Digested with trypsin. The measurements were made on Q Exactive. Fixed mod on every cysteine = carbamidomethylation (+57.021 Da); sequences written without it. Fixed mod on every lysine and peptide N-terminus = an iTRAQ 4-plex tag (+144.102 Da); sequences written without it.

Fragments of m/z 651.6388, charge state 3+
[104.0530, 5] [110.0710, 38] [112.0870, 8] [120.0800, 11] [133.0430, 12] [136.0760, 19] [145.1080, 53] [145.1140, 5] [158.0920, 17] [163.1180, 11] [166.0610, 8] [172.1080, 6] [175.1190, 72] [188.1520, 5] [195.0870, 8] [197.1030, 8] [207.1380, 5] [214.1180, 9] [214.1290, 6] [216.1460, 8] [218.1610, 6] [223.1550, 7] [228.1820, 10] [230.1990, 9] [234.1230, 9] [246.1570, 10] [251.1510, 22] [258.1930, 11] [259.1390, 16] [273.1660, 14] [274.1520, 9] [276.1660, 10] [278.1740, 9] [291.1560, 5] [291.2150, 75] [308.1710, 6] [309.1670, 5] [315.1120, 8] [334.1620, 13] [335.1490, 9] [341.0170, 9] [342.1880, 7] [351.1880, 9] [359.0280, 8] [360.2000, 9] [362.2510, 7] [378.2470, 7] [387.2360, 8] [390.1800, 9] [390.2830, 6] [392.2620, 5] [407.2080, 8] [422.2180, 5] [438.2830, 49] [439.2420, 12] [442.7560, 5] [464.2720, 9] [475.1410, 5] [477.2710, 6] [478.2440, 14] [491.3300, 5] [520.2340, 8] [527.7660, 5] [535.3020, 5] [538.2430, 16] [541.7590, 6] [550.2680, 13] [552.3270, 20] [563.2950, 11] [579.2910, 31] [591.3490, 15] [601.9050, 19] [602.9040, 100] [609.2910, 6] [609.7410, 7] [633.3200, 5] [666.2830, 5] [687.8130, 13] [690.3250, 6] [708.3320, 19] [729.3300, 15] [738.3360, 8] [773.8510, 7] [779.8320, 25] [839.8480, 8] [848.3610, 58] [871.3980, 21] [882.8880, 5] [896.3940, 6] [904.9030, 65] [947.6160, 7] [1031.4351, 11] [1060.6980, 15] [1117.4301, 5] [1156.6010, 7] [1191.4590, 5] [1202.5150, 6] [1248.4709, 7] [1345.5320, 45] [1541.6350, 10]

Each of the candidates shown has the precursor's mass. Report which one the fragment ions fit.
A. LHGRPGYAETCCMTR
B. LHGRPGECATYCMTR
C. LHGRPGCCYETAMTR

Candidate C: LHGRPGCCYETAMTR. Counting the matched b and y ions gives 11 for A, 10 for B and 18 for C.

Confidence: very strong
What each peak is:
y1 175.1190
y14 2+ 848.3610
intact tag 145.1080
y11 1345.5320
imm(H) 110.0710
y5 579.2910
y13 2+ 779.8320
y7 871.3980
imm(Y) 136.0760
y6 708.3320
y1-NH3 158.0920
y2-NH3 259.1390
b4-NH3 591.3490
b11-H2O 2+ 729.3300
y4 478.2440
b10 2+ 687.8130
imm(C(cam)) 133.0430
y8 1031.4351
b1 258.1930
y13-NH3 1541.6350
y2 276.1660
a1 230.1990
HGR internal 351.1880
y3-NH3 390.1800
b11 2+ 738.3360
y3 407.2080
y14-NH3 2+ 839.8480
imm(R-NH3) 112.0870
PGC internal 315.1120
y10 1248.4709
b12 2+ 773.8510
y6-H2O 690.3250
b8 2+ 541.7590
y9 1191.4590
imm(M) 104.0530
PGCC internal 475.1410